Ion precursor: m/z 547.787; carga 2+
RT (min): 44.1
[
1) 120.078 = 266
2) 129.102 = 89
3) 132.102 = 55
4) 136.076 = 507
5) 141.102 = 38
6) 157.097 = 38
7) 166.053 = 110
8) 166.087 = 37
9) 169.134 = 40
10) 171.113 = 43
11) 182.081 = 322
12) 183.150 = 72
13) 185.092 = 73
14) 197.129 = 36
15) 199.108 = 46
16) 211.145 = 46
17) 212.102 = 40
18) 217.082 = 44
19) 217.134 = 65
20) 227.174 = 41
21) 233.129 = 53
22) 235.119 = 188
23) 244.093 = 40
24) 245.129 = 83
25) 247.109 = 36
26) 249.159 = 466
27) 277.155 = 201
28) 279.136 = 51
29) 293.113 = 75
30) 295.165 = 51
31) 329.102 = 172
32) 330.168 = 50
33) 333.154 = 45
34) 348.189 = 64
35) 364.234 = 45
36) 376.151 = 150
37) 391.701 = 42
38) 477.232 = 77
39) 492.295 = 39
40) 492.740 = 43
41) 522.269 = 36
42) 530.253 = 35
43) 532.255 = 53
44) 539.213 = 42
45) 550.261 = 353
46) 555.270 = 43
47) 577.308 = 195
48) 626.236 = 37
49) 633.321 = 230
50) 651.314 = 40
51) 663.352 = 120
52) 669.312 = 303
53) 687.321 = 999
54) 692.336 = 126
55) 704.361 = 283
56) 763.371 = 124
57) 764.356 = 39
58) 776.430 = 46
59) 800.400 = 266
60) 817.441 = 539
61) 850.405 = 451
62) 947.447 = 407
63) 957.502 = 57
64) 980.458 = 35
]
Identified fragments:
m/z 687.321: b6
m/z 136.076: imm. Y
m/z 550.261: b5
m/z 182.081: y1
m/z 669.312: b6-H2O
m/z 800.400: b7
m/z 277.155: y2-H2O
m/z 235.119: b2
m/z 957.502: y8
m/z 532.255: b5-H2O
m/z 295.165: y2
m/z 364.234: int IHL
m/z 391.701: b7-H2O++
m/z 522.269: a5
Possible peptides:
1. HPSDIHLLY - very strong, 99%
Molecular formula: C51H75N13O14 | Protein: Aspartate--tRNA ligase, mitochondrial (DARS2, Q6PI48) | Location: 508-516 | Order not fixed by the main ion series: S3-I5

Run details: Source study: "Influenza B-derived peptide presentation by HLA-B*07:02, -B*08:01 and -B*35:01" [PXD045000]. In terms of species, the sample is from Homo sapiens. Conditions of this sample: strain: C1R.B*35:01; material: B-lymphoblastoid cells; genotype: transfected with HLA-B*35:01; treatment: uninfected; extract: HLA class I peptides immunopurified with W6/32 antibody; fraction: pool 1. Prep note: protease digestion skipped. The mass spectrometer was Q Exactive.